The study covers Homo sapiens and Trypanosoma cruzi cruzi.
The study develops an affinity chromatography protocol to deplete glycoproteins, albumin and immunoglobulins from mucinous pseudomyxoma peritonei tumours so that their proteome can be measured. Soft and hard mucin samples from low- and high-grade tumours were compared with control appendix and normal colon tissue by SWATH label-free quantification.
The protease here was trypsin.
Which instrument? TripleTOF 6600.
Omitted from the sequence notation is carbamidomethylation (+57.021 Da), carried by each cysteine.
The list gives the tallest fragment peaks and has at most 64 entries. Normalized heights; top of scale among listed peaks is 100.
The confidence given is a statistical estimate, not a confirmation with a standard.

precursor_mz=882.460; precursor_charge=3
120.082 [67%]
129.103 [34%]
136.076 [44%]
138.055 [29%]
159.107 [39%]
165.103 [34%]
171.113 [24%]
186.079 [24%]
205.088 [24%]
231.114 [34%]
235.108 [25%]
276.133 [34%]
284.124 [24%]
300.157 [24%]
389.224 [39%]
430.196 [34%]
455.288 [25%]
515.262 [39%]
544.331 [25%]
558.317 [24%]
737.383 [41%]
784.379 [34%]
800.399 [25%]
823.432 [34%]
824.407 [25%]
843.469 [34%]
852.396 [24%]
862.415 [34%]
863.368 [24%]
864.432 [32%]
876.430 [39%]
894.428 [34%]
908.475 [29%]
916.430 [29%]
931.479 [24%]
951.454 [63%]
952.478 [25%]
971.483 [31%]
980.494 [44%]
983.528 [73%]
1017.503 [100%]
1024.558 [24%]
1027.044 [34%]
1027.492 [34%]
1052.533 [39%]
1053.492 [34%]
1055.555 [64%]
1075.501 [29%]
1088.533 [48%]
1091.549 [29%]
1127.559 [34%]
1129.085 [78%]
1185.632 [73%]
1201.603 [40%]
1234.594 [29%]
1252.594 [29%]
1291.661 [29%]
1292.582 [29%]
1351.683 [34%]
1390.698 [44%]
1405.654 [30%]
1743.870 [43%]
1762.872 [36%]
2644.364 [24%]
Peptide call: FQLFGSPSGQKDLLFKDSAIGFSR 90%
Modified residues: none; Elemental formula: C122H185N31O35; Protein's organism: Homo sapiens; Stretches of unproven order: F1-Q2, P7-S8, G9-D17, S18-R24
Fragment annotation: 120.082 is immonium F, 276.133 is b2, 389.224 is b3, 737.383 is y7, 864.432 is b8, 983.528 is y18^2, 1027.044 is y19^2, 1055.555 is y20^2, 1129.085 is y21^2, 1185.632 is y22^2